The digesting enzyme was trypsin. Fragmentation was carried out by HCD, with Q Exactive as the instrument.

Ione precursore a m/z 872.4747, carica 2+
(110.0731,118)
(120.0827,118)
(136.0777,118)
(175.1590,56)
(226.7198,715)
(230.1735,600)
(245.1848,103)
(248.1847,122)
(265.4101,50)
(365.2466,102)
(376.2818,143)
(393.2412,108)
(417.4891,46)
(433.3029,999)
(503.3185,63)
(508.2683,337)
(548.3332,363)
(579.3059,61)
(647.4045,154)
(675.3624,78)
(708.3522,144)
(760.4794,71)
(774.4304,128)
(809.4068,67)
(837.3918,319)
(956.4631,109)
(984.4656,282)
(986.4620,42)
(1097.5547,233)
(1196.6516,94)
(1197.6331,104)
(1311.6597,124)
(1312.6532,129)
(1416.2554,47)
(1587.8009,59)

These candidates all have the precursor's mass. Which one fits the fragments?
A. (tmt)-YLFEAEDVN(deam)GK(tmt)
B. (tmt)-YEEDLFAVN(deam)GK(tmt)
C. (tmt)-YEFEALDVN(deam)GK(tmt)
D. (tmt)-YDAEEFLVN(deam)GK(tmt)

Selected: D, (tmt)-YDAEEFLVN(deam)GK(tmt).

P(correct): 99%
Assigned peaks:
- 433.3029: y2+
- 230.1735: intact tag
- 548.3332: y3+
- 508.2683: b2+
- 837.3918: b5+
- 984.4656: b6+
- 1097.5547: b7+
- 647.4045: y4+
- 708.3522: b4+
- 376.2818: y1+
- 1312.6532: b9+ iso1
- 1311.6597: b9+
- 120.0827: imm F
- 136.0777: imm Y
- 956.4631: a6+
- 393.2412: b1+
- 365.2466: a1+
- 760.4794: y5+
- 809.4068: a5+
- 579.3059: b3+